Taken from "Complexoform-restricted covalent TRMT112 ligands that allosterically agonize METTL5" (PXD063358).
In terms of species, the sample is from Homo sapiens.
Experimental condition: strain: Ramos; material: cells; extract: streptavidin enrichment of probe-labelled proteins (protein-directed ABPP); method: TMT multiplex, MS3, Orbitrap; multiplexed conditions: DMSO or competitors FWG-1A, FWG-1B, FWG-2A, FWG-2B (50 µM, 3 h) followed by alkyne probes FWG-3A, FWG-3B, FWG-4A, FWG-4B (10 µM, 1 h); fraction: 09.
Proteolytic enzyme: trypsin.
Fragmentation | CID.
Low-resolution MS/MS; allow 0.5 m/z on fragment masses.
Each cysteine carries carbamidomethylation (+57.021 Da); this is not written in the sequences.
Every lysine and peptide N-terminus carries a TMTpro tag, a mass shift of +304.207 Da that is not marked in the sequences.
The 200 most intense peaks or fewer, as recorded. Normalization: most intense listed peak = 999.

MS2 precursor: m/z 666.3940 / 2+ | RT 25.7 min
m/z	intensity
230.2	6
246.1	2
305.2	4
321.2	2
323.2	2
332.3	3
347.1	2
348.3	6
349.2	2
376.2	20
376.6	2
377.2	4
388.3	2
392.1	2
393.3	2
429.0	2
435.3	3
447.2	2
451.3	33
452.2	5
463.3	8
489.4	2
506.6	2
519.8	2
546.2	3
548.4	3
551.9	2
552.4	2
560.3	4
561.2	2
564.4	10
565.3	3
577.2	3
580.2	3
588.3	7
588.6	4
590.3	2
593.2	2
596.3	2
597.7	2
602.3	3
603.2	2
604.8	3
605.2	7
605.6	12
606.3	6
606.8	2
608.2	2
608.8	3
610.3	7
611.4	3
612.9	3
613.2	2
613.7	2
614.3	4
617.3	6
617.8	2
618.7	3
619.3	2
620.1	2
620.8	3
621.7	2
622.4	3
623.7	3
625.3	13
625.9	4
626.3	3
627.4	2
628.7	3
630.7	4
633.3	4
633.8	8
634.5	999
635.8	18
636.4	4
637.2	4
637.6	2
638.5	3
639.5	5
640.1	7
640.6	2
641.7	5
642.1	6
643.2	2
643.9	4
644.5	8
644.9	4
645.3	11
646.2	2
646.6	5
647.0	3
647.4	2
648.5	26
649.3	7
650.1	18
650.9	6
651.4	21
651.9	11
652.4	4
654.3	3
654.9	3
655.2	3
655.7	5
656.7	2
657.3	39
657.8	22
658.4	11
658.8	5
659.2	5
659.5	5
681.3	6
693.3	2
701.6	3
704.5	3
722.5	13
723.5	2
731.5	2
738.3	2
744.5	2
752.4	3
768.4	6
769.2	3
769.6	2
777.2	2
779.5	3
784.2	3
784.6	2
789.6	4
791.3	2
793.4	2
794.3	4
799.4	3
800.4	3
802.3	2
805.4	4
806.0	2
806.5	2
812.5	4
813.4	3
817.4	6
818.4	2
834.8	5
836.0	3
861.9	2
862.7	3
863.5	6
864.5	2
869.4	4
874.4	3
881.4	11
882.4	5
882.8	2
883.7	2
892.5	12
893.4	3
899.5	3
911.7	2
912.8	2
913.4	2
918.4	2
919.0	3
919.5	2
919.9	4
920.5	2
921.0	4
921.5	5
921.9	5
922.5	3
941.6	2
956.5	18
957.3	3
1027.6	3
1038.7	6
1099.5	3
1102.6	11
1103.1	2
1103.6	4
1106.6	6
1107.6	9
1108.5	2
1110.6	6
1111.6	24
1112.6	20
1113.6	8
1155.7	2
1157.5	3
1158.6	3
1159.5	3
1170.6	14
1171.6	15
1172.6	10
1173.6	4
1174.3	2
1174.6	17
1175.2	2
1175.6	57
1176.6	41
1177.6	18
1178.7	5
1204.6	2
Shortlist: {"ASM[Oxidation]ASLK": "98%"}
Mods: oxidation on M3; Formula: C45[13C]14H104N10[15N]4O17S; Calculated mass: 1330.7776 Da; Intensity explained: 52%; Backbone bonds with an ion: 2 of 6; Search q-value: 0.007; Source protein: La-related protein 7 (LARP7, Q4G0J3); Residues: 397-403; Residues the ladder does not order: A1-A4, S5-L6
Fragment ions: 451.3 (y1); 452.2 (y1 M+1); 634.5 (y3-NH3); 651.4 (y3); 657.3 (p-H2O 2+)